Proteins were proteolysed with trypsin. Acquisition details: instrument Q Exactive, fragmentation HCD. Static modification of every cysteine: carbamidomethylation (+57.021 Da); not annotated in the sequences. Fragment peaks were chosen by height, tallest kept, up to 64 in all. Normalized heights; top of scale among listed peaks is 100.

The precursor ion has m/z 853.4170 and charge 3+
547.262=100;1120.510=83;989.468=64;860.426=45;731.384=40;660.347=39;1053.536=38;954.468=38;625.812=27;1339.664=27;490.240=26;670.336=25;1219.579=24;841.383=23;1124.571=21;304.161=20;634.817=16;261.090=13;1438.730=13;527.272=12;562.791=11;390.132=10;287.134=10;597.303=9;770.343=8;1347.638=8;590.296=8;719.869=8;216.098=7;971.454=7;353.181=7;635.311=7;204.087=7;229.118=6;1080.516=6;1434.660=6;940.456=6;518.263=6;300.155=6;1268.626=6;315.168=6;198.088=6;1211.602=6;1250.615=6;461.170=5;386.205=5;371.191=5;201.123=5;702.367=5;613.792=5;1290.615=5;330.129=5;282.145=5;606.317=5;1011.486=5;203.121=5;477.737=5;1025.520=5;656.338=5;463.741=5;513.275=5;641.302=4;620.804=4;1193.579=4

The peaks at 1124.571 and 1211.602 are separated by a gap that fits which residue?
Gap: 87.031 | Match: serine (S) | Residue mass: 87.032

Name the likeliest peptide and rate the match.
1. IDQFHEALVASGAVMEEALGWER	99%

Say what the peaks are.
| m/z | ion |
|---|---|
| 198.088 | int. ASG-H2O |
| 201.123 | a2 |
| 216.098 | int. ASG |
| 229.118 | b2 |
| 261.090 | int. ME |
| 287.134 | y2-NH3 |
| 304.161 | y2 |
| 315.168 | int. VASG |
| 330.129 | int. EEA |
| 371.191 | int. EALG |
| 390.132 | int. MEE |
| 461.170 | int. MEEA |
| 477.737 | b8^2 |
| 490.240 | y3 |
| 518.263 | b9-H2O^2 |
| 527.272 | b9^2 |
| 547.262 | y4 |
| 562.791 | b10^2 |
| 597.303 | b11-H2O^2 |
| 625.812 | b12-H2O^2 |
| 634.817 | b12^2 |
| 641.302 | b5 |
| 660.347 | y5 |
| 670.336 | b13^2 |
| 719.869 | b14^2 |
| 731.384 | y6 |
| 770.343 | b6 |
| 841.383 | b7 |
| 860.426 | y7 |
| 954.468 | b8 |
| 971.454 | y8-H2O |
| 989.468 | y8 |
| 1053.536 | b9 |
| 1120.510 | y9 |
| 1124.571 | b10 |
| 1211.602 | b11 |
| 1219.579 | y10 |
| 1250.615 | b12-H2O |
| 1268.626 | b12 |
| 1290.615 | y11 |
| 1339.664 | b13 |
| 1347.638 | y12 |
| 1434.660 | y13 |
| 1438.730 | b14 |

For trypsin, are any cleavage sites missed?
None were missed.

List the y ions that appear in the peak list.
y2, y3, y4, y5, y6, y7, y8, y9, y10, y11, y12 and y13.

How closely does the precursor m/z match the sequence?
The expected m/z is 853.4163, making the error +0.8 ppm.